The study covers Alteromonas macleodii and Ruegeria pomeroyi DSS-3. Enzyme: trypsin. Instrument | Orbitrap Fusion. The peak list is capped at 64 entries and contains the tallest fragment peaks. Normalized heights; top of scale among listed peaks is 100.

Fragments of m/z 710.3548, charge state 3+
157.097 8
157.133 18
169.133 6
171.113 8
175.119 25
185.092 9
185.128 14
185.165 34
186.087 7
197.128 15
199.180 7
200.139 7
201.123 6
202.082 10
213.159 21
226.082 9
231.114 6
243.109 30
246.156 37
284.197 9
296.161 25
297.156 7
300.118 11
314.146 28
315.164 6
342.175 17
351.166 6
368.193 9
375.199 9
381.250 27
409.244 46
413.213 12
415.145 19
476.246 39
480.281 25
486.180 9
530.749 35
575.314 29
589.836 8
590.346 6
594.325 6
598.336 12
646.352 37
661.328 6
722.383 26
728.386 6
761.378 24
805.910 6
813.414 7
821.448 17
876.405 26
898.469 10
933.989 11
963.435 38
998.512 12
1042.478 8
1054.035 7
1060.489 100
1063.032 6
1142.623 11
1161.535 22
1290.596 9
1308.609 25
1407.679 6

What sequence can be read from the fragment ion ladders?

The precursor at m/z 710.3548, charge 3+, has a neutral mass of 2128.043 Da.

y series read C-terminus first; origin at water plus a proton (19.018):
y1 175.119: +156.101 = R
y2 246.156: +71.037 = A
y3 375.199: +129.043 = E
y4 476.246: +101.047 = T
y5 575.314: +99.068 = V
y6 646.352: +71.038 = A
y7 761.378: +115.026 = D
y8 876.405: +115.027 = D
y9 963.435: +87.030 = S
y10 1060.489: +97.054 = P
y11 1161.535: +101.046 = T
y12 1308.609: +147.074 = F
y13 1407.679: +99.070 = V
Last y ion to whole peptide (MH+): 721.37 = a gap (residues unknown)

b-ion ladder, read starting at the N-terminus, from a single proton (1.007):
b? 296.161: +295.154 = a gap (residues unknown)
b? 409.244: +113.083 = L/I
b? 480.281: +71.037 = A
b? 594.325: +114.044 = N
b? 722.383: +128.058 = Q
b? 821.448: +99.065 = V

So far the sequence reads [295.154]LANQVFTPSDDAVTEAR, with masses in place of the unread parts. L stands for leucine or isoleucine, which have the same mass.

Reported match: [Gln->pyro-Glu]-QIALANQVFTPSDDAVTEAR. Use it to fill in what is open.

295.154: [Gln->pyro-Glu]-QIA, 295.153 by calculation
Calculated mass 2128.044 Da; observed 2128.043 Da.

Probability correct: 99%
Labelled peaks: 157.097 -> internal PS-CO; 157.133 -> internal IA-CO; 171.113 -> internal AV; 175.119 -> y1; 185.092 -> internal PS; 185.128 -> internal IA; 186.087 -> internal AN; 197.128 -> a2; 201.123 -> internal VT; 243.109 -> internal NQ; 246.156 -> y2; 296.161 -> b3; 300.118 -> internal PSD; 314.146 -> internal ANQ; 315.164 -> y6-NH3^2; 342.175 -> internal NQV; 375.199 -> y3; 381.250 -> a4; 409.244 -> b4; 413.213 -> internal ANQV; 415.145 -> internal PSDD; 476.246 -> y4; 480.281 -> b5; 486.180 -> internal PSDDA; 530.749 -> y10^2; 575.314 -> y5; 594.325 -> b6; 646.352 -> y6; 722.383 -> b7; 761.378 -> y7; 821.448 -> b8; 876.405 -> y8; 963.435 -> y9; 1042.478 -> y10-H2O; 1060.489 -> y10; 1161.535 -> y11; 1290.596 -> y12-H2O; 1308.609 -> y12; 1407.679 -> y13